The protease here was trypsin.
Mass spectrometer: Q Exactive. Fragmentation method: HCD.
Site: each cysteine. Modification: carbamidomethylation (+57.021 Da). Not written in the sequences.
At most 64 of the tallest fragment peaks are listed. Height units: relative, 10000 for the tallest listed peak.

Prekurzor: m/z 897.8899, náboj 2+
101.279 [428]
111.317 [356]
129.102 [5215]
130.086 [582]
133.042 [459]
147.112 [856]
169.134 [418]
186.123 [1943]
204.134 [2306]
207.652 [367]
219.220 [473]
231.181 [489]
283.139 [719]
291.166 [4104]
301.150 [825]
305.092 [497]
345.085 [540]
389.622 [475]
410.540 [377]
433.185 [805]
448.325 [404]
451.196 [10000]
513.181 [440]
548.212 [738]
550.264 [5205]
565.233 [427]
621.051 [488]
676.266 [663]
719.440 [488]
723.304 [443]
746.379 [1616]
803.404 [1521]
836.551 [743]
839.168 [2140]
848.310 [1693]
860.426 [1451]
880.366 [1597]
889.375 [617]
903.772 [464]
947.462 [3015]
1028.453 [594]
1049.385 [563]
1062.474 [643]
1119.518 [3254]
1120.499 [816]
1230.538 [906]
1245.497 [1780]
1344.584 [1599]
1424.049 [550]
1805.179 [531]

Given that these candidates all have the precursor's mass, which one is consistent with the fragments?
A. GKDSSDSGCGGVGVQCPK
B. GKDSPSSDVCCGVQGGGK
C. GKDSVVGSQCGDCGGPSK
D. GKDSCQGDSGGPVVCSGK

Candidate D. Matching the b and y ions to the spectrum gives 3 for A, 4 for B, 3 for C and 19 for D.

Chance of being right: 99%
Labelled peaks: y1-H2O 129.102, y1-NH3 130.086, imm C(cam) 133.042, y1 147.112, b2 186.123, y2 204.134, b3-H2O 283.139, y3 291.166, b3 301.150, int. CSG 305.092, y4-H2O 433.185, y4 451.196, b5 548.212, y5 550.264, b6 676.266, y7 746.379, y8 803.404, b8 848.310, y9 860.426, prec-NH3^2 889.375, y10 947.462, b11 1049.385, y11 1062.474, y12 1119.518, y13-NH3 1230.538, b13 1245.497, b14 1344.584